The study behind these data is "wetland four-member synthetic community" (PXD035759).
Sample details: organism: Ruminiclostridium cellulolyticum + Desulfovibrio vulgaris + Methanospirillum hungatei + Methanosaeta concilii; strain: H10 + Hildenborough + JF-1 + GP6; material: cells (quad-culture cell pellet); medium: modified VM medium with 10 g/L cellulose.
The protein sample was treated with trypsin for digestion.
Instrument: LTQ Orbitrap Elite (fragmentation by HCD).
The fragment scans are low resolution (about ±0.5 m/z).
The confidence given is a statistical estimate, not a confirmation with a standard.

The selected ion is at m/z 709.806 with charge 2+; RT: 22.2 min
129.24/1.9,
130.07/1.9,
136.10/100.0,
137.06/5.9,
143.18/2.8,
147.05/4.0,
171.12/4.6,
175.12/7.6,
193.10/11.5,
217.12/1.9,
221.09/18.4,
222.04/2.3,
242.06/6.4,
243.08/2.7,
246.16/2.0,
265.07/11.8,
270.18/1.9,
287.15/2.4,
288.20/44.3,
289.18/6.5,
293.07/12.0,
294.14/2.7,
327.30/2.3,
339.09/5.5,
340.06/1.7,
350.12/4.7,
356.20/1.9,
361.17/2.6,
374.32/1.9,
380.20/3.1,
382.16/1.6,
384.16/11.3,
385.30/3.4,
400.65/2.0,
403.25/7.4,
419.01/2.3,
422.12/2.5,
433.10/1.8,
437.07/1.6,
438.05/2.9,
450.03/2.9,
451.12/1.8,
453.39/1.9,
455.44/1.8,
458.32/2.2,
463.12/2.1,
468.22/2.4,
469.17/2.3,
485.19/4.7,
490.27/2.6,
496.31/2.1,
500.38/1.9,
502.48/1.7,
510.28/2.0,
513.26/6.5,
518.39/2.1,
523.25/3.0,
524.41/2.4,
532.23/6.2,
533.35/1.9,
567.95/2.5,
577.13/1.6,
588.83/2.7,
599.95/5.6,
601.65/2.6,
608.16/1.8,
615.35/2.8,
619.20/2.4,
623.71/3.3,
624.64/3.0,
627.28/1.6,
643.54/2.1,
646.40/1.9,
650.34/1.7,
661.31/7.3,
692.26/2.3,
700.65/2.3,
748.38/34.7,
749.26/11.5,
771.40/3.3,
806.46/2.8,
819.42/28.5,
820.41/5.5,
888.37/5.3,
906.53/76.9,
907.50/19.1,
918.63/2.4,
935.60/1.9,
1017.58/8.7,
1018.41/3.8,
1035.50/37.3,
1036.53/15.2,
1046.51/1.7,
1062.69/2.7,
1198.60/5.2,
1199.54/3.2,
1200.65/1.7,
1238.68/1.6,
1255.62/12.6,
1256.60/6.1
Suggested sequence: YGYESASEEDIR
Match probability: 99%
Could also be: nothing close
Chemical formula: C60H87N15O25 | Calculated monoisotopic mass: 1417.5998 Da | Protein match: ABC transporter related (Ccel_1191, B8I0H3) | Species: Ruminiclostridium cellulolyticum | Precursor neutral mass: 1417.597 Da | Residues whose order the peaks leave open: none
Assignments: 175.12 = y1 | 193.10 = a2 | 221.09 = b2 | 288.20 = y2 | 384.16 = b3 | 403.25 = y3 | 485.19 = a4 | 513.26 = b4 | 518.39 = y9(2+) | 532.23 = y4 | 533.35 = y4 iso1 | 661.31 = y5 | 748.38 = y6 | 749.26 = y6 iso1 | 819.42 = y7 | 820.41 = y7 iso1 | 888.37 = y8-H2O | 906.53 = y8 | 907.50 = y8 iso1 | 1017.58 = y9-H2O | 1035.50 = y9 | 1036.53 = y9 iso1 | 1198.60 = y10 | 1199.54 = y10 iso1 | 1255.62 = y11 | 1256.60 = y11 iso1